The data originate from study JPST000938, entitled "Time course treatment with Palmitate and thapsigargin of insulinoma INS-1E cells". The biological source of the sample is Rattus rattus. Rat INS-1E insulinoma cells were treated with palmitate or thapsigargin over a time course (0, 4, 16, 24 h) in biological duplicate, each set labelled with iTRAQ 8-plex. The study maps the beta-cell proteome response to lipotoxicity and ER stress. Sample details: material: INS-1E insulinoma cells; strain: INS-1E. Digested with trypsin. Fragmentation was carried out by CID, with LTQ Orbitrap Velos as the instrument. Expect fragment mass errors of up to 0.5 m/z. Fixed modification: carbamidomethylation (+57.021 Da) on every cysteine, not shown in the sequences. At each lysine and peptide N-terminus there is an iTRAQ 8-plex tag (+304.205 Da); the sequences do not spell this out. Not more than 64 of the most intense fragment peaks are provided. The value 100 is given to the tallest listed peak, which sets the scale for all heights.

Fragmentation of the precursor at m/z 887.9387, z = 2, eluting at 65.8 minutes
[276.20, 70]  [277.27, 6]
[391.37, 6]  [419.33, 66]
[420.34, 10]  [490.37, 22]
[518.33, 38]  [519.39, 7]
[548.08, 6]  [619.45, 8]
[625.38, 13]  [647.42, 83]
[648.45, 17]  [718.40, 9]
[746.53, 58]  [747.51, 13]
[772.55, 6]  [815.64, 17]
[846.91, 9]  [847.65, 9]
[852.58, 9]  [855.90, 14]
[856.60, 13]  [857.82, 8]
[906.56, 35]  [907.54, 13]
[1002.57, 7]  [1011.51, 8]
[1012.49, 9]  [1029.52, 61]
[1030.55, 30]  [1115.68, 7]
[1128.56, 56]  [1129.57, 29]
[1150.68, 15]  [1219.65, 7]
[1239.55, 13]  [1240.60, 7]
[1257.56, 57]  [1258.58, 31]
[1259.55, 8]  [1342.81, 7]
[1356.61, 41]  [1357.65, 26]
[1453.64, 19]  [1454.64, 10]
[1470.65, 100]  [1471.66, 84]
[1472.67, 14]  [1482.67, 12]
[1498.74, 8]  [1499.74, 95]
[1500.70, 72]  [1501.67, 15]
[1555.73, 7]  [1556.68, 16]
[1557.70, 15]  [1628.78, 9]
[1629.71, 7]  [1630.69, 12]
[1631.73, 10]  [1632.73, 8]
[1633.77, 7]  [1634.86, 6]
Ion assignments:
mz,ion
276.20,y2
625.38,y5
772.55,y6
1029.52,y8
1128.56,y9
1257.56,y10
1356.61,y11
419.33,b1
518.33,b2
647.42,b3
746.53,b4
906.56,b5
1150.68,b7
1499.74,b10
1011.51,y8-H2O
1012.49,y8-NH3
1239.55,y10-H2O
1219.65,b8-H2O
1482.67,b10-NH3
490.37,a2
619.45,a3
718.40,a4
420.34,b1 isotope
519.39,b2 isotope
648.45,b3 isotope
747.51,b4 isotope
907.54,b5 isotope
1030.55,y8 isotope
1129.57,y9 isotope
1258.58,y10 isotope
1357.65,y11 isotope
1500.70,b10 isotope
Candidates, best first:
1) NVEVCPFSFDTR (confidence 99%)
Formula: C71[13C]7H119N20[15N]O24S | Calculated mass: 1773.8663 Da | Mass error: -1.9 ppm | Explained intensity: 68% | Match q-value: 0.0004 | Measured neutral mass: 1773.863 Da | Order not shown by the fragments: S8-D10, T11-R12